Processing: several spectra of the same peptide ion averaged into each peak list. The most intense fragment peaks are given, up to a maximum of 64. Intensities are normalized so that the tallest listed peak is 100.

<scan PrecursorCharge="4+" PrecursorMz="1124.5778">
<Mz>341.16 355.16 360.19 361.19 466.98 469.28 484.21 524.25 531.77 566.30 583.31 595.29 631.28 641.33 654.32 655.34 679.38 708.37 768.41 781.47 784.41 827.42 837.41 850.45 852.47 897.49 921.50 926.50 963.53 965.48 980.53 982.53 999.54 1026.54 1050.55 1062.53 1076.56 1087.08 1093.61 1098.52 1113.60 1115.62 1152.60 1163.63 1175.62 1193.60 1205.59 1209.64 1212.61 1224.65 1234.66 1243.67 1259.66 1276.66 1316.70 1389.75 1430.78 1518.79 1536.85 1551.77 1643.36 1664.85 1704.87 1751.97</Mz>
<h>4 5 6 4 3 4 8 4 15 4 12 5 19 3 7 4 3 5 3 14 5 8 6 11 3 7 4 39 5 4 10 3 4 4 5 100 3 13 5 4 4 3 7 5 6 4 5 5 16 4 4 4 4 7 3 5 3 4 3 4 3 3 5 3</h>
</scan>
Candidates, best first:
- GEPAEFPVN[+0.9840]GVIPGWIEALTLMPVGSKWELTIPQELAYGER, probability 99%
Chemical formula: C208H316N48O61S
Monoisotopic mass: 4494.2821 Da
Matched intensity: 53%
Backbone bonds with an ion: 21 of 40
Source protein: FKBP-type 22 kDa peptidyl-prolyl cis-trans isomerase (fklB, P0A9L3)
Position in protein: 144-184
Protein's organism: Escherichia coli
Residues whose order the peaks leave open: G1-A4, P7-V11, I12-W15, E17-L19, T20-L21, P23-K27, G39-R41
Marked peaks: 361.19 (y3), 524.25 (y4), 595.29 (y5), 708.37 (y6), 837.41 (y7), 965.48 (y8), 1062.53 (y9), 531.77 (y9++), 1175.62 (y10), 1276.66 (y11), 1389.75 (y12), 1518.79 (y13), 1704.87 (y14), 1087.08 (y19++), 1152.60 (y20++), 1259.66 (y22++), 355.16 (b4), 484.21 (b5), 631.28 (b6), 1098.52 (b11), 1551.77 (b15), 1664.85 (b16), 1193.60 (b12-H2O), 341.16 (int(PGW)), 469.28 (int(PVGSK)), 641.33 (int(PAEFPV)), 654.32 (int(PGWIEA))

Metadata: Sample from Escherichia coli. Ions fragmented via HCD.